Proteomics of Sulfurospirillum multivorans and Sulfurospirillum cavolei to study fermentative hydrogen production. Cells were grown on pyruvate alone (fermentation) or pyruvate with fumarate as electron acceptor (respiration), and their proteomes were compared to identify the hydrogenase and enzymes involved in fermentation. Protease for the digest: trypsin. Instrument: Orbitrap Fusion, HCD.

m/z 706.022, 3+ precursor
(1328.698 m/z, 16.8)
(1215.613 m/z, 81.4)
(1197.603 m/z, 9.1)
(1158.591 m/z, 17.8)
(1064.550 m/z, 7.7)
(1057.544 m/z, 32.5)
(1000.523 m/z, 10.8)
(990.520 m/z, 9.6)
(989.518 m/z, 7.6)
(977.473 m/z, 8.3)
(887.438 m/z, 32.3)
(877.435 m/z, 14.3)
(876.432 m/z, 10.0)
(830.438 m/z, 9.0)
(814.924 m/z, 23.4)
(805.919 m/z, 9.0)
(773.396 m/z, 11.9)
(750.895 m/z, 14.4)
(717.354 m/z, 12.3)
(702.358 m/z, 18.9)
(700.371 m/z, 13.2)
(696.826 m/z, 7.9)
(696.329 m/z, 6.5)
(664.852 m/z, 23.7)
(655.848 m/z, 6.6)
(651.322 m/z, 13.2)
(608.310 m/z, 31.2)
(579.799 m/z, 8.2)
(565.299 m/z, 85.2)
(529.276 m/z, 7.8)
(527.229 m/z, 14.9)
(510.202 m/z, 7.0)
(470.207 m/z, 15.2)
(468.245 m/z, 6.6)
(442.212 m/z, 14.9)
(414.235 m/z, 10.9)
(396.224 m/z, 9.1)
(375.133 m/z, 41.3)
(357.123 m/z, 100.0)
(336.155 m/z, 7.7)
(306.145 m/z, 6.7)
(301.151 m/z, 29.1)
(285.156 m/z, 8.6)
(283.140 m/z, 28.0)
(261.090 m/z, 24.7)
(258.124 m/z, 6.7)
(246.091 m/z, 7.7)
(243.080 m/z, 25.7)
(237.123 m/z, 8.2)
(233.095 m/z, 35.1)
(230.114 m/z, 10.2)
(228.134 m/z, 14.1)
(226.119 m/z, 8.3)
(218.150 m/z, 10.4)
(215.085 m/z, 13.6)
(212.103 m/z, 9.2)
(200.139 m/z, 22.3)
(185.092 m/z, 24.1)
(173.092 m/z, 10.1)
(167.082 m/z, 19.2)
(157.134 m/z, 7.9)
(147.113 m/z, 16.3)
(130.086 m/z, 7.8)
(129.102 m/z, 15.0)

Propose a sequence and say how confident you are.
EMNLGATAIGTGINAHPSYAK, 0.99

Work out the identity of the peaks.
357.123 b3-H2O, 565.299 y5, 1215.613 y12, 375.133 b3, 233.095 a2, 1057.544 y10, 887.438 y8, 608.310 y12^2, 301.151 int(GATA), 243.080 b2-H2O, 261.090 b2, 185.092 int(PS), 664.852 y13^2, 814.924 y17^2, 200.139 y2-H2O, 167.082 int(PS-H2O), 702.358 y6, 1158.591 y11, 1328.698 y13, 147.113 y1, 470.207 b4-H2O, 129.102 y1-H2O, 527.229 b5-H2O, 750.895 y15^2, 228.134 int(NL), 700.371 y14^2, 773.396 y7, 1000.523 y9, 218.150 y2, 230.114 int(GAT), 173.092 int(AT), 212.103 int(GAT-H2O), 1197.603 y12-H2O, 805.919 y17-H2O^2, 285.156 int(NLG), 579.799 y11^2, 529.276 y10^2, 130.086 y1-NH3, 246.091 int(MN), 468.245 y4, 655.848 y13-H2O^2

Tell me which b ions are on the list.
b2 and b3.

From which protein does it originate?
Aspartate ammonia-lyase (aspA2, A0AA86E0R0, Sulfurospirillum multivorans), residues 224 to 244.

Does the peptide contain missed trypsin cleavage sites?
No, none.

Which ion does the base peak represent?
Identity of m/z 357.123: b3-H2O - the first 3 residues (EMN), charge 1+ after loss of water.